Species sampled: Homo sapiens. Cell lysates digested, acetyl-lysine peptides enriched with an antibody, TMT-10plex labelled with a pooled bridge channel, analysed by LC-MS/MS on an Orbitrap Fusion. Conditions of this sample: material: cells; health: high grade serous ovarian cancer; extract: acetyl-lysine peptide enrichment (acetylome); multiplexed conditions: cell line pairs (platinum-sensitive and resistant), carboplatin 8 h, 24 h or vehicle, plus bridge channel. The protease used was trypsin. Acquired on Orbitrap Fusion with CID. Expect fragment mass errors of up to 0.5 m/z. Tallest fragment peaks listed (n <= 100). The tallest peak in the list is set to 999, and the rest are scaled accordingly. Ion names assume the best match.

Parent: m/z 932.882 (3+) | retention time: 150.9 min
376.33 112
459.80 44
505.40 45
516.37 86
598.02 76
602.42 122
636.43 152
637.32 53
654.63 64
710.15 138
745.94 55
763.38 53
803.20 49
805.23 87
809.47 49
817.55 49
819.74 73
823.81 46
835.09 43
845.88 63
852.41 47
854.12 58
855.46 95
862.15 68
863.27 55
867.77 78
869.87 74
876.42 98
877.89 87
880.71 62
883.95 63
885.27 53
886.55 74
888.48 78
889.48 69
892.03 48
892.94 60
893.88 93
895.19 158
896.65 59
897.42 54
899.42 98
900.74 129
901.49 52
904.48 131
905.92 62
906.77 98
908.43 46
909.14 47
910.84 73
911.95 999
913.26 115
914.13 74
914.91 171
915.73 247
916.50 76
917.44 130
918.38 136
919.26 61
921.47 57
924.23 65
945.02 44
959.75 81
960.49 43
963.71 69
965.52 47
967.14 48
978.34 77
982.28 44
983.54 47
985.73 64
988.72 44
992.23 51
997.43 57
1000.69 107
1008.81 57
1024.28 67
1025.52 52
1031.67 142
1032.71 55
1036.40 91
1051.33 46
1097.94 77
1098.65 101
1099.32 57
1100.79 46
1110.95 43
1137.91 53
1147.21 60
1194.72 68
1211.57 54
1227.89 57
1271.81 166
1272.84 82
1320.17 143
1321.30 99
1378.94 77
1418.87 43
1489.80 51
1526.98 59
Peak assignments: 376.33 (y1), 505.40 (y2), 602.42 (y3), 959.75 (y4), 1271.81 (y7), 636.43 (y7++), 1418.87 (y8), 710.15 (y8++), 1227.89 (y19++), 1031.67 (b9), 1194.72 (b10), 1378.94 (b12), 516.37 (a4 or b9++), 1032.71 (b9 isotope), 1272.84 (y7 isotope)
Suggested sequence: (tmt)-IGSGGFGLIYLAFPTNK(tmt)PEK(tmt), 99%
Elemental formula: C124[13C]12H213N26[15N]3O33; Monoisotopic mass: 2795.6194 Da; Bond coverage: 9 of 19; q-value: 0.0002; Source protein: Serine/threonine-protein kinase VRK2 (VRK2, Q86Y07); Protein positions: 35-54; Organism: Homo sapiens; Precursor neutral mass: 2795.624 Da